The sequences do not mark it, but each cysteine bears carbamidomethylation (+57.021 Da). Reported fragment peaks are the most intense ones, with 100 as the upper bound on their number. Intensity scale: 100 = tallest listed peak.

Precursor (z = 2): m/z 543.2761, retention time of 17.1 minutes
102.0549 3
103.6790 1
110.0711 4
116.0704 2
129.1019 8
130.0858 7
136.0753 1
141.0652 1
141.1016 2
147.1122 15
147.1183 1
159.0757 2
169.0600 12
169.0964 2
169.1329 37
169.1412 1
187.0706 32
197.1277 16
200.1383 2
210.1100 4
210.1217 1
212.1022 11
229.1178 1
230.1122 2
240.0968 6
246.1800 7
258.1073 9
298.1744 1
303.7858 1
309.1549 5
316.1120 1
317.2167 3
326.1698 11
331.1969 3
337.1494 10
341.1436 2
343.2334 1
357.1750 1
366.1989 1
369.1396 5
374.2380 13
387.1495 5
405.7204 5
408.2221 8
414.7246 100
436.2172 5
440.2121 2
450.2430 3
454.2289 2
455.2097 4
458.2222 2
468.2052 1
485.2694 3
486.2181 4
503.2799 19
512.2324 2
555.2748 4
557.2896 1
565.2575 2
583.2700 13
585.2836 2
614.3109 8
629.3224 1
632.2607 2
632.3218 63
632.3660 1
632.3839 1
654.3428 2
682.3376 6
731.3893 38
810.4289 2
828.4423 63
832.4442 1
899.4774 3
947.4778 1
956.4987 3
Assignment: no confident match

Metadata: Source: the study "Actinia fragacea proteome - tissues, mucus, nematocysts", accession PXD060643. Sample from Actinia fragacea. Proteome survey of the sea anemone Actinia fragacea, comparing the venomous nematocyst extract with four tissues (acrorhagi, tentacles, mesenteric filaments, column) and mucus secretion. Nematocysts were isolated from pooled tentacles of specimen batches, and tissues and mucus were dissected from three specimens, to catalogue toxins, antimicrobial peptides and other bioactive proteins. Sample conditions: extract: SDT buffer protein extract, trypsin digest. Protease for the digest: trypsin. MS2 spectra: HCD, acquired on Q Exactive HF.